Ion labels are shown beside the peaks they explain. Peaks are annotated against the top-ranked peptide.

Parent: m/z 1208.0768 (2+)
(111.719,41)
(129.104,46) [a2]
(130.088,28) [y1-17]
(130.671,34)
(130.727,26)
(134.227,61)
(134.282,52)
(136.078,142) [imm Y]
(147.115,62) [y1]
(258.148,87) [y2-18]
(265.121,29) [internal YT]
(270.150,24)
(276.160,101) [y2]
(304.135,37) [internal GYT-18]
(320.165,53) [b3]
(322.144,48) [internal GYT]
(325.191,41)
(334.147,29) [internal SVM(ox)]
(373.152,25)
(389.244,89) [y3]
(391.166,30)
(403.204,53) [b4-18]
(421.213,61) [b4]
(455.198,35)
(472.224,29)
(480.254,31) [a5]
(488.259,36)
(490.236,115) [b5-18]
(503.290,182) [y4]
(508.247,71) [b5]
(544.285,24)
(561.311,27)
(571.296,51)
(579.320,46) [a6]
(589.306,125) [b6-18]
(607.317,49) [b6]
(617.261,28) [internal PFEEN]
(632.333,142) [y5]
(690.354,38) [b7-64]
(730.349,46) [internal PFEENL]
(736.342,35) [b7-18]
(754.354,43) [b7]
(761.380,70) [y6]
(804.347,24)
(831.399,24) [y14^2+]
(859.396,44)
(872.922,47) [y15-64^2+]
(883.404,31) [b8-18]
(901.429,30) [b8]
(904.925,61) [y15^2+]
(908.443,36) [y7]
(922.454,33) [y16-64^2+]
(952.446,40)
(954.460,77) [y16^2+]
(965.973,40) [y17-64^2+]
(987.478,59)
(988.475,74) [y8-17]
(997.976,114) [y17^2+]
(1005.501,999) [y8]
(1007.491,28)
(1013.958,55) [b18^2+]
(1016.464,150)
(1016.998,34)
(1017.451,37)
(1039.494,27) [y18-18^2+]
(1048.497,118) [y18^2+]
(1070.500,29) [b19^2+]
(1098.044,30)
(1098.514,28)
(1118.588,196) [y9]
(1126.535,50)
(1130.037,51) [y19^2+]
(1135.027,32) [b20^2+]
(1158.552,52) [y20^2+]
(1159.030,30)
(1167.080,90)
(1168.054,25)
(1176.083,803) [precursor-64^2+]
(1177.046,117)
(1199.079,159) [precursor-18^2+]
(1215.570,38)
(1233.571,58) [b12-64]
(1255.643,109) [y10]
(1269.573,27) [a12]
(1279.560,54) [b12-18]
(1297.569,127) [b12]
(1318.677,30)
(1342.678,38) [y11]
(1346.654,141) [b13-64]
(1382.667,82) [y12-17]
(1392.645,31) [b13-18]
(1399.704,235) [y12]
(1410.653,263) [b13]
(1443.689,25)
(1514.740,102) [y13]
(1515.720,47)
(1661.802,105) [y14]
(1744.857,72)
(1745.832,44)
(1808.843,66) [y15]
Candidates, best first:
1. VGYTSVM(ox)FDGSHLPFEENLEK	0.99
Explained intensity: 80%; Cleavages seen: 20 of 20; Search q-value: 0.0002; Precursor neutral mass: 2414.139 Da; Stretches of unproven order: none

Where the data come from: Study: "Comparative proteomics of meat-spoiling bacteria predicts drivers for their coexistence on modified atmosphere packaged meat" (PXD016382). Recorded for this sample: material: bacterial cells; medium: meat simulation medium; time: exponential growth phase. The digestion used trypsin. Instrument: Q Exactive HF-X, HCD.